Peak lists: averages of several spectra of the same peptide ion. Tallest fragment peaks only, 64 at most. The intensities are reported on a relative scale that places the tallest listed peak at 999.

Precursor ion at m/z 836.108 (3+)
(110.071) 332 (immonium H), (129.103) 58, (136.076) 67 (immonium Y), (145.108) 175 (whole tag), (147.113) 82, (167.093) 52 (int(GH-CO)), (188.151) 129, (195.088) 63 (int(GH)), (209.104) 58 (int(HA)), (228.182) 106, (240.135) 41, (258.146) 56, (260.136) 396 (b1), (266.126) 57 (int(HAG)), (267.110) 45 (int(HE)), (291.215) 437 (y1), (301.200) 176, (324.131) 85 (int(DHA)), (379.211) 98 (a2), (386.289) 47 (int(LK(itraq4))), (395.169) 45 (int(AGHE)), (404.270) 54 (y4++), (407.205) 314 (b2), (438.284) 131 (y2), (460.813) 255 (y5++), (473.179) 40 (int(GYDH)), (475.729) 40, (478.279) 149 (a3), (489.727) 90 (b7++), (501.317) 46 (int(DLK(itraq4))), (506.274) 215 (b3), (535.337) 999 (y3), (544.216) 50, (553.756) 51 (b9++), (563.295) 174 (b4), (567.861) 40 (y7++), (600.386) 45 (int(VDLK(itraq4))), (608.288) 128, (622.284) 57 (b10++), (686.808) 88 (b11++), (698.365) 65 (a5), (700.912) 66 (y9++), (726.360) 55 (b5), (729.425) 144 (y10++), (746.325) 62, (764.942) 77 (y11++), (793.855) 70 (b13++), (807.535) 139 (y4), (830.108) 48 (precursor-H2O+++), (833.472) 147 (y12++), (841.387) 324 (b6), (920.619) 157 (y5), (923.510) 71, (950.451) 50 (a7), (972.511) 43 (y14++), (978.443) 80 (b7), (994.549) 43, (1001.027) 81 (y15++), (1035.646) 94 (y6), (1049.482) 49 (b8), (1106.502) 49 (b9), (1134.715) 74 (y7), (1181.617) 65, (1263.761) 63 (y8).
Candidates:
  (itraq4)-DFVGYDHAGHEVDLK(itraq4)PFK(itraq4), probability 99%
Modifications: an iTRAQ 4-plex tag on the N-terminus, an iTRAQ 4-plex tag on K15 and an iTRAQ 4-plex tag on K18; Molecular formula: C108[13C]9H172N27[15N]3O31; Bonds covered: 17 of 17; Residues the ladder does not order: none

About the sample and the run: Biological source: Plasmodium falciparum. Fragmentation = HCD.